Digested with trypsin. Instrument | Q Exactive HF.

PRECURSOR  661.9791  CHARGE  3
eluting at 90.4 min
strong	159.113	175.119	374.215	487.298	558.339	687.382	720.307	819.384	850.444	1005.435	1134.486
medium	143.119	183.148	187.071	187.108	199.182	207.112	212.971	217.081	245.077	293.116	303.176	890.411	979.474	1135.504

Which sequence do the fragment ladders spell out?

With a charge of 3+, the precursor at m/z 661.9791 amounts to 1982.915 Da as a neutral molecule.

Reading the y ions from the C-terminus, with water plus a proton (19.018) as the start:
y1 175.119: +156.101 = R
y2 303.176: +128.057 = Q
y3 374.215: +71.039 = A
y4 487.298: +113.083 = L/I
y5 558.339: +71.041 = A
y6 687.382: +129.043 = E
y7 850.444: +163.062 = Y
y8 979.474: +129.030 = E
How far from the last y ion to MH+? 1004.45 = a gap (residues unknown)

b ladder as read from the N-terminus, with a proton (1.007) as the base:
b(n) 720.307: +719.300 = a gap (residues unknown)
b(n) 819.384: +99.077 = V
b(n) 890.411: +71.027 = A
b(n) 1005.435: +115.024 = D
b(n) 1134.486: +129.051 = E

The steps fix [719.300]VADEYEALAQR, where a mass stands for residues that they leave open. Each L may be isoleucine.

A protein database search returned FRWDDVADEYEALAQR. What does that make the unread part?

FRWDD accounts for the 719.300 gap (calc. 719.303).
Total: 1982.912 Da calculated, 1982.915 Da from the precursor.

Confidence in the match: confident
Peak annotations:
175.119	y1
303.176	y2
374.215	y3
487.298	y4
558.339	y5
687.382	y6
850.444	y7
979.474	y8
720.307	b5
819.384	b6
890.411	b7
1005.435	b8
1134.486	b9
187.071	int AD
217.081	int DE-CO
245.077	int DE